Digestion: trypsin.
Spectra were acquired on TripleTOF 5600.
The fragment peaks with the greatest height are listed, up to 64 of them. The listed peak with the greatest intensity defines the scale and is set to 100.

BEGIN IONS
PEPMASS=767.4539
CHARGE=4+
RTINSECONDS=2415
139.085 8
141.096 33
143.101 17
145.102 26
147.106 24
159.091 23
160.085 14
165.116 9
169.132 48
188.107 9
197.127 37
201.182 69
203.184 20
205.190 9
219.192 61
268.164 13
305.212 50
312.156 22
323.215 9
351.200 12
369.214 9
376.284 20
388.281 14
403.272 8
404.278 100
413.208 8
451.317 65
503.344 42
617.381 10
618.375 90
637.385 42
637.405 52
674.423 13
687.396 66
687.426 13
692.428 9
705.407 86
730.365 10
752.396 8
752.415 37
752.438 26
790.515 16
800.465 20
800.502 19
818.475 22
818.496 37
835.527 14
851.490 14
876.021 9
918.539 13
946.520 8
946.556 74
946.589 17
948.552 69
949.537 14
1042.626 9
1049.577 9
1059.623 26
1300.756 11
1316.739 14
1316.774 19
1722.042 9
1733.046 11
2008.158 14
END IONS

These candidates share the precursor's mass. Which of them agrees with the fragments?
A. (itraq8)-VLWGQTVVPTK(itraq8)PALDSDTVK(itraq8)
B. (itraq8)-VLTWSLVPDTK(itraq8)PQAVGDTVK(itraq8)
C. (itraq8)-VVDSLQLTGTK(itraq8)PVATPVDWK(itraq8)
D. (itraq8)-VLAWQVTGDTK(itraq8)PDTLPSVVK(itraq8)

The answer is C. Matching b and y ions: 2 for A, 2 for B, 17 for C and 2 for D.

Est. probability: 0.99
Peaks accounted for:
404.278 → b1
618.375 → b3
705.407 → b4
946.556 → b6
948.552 → y5
687.396 → b4-H2O
451.317 → y1
637.405 → y2
305.212 → intact tag
169.132 → internal PV-CO
503.344 → b2
818.496 → b5
752.415 → y3
197.127 → internal PV
1059.623 → b7
159.091 → Imm-W
312.156 → internal PVD
376.284 → a1
1316.739 → y9
2008.158 → y13
851.490 → y4
268.164 → internal PVA
1300.756 → b10-H2O
1733.046 → b11-H2O
617.381 → y11+++
369.214 → internal PVAT
876.021 → b11++
1049.577 → y6
1042.626 → b7-NH3